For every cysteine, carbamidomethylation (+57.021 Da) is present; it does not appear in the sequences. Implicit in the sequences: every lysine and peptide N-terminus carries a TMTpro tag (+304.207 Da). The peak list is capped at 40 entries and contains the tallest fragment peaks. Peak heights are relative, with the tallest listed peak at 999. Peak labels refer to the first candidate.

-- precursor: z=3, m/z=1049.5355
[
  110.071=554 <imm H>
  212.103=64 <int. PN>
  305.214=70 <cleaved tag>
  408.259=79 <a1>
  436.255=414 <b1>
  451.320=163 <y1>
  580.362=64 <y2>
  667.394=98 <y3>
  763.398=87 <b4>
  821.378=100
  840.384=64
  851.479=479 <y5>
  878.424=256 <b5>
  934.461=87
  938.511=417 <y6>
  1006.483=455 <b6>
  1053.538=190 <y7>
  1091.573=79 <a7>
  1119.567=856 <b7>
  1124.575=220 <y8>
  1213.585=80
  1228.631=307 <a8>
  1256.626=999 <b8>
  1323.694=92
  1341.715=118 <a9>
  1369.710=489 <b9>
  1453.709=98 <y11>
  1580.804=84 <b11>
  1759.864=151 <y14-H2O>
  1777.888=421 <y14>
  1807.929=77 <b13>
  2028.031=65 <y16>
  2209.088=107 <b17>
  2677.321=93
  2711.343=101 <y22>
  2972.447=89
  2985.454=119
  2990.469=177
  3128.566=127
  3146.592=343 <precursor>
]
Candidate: MPETDQLHLPNLNSQADSPSSEK (99%)
Calculated monoisotopic mass: 3145.5847 Da
Mass error: -0.0 ppm
Matched intensity: 88%
Bonds covered: 17 of 22
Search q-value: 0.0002
Protein match: LIM and calponin homology domains 1 (Limch1, A0A8I6A611)
Residues: 1185-1207
Protein's organism: Rattus norvegicus
Measured neutral mass: 3145.585 Da
Residues whose order the peaks leave open: P2-T4, P10-N11, S14-Q15, P19-S20

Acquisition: Biological source: Rattus norvegicus. Sample details: material: hippocampus; time: young adult (8 weeks old at start); tmt mix: ethanol gavage and water gavage rats; fraction: 21. Proteins were cut into peptides with trypsin. The spectra were recorded on Q Exactive HF.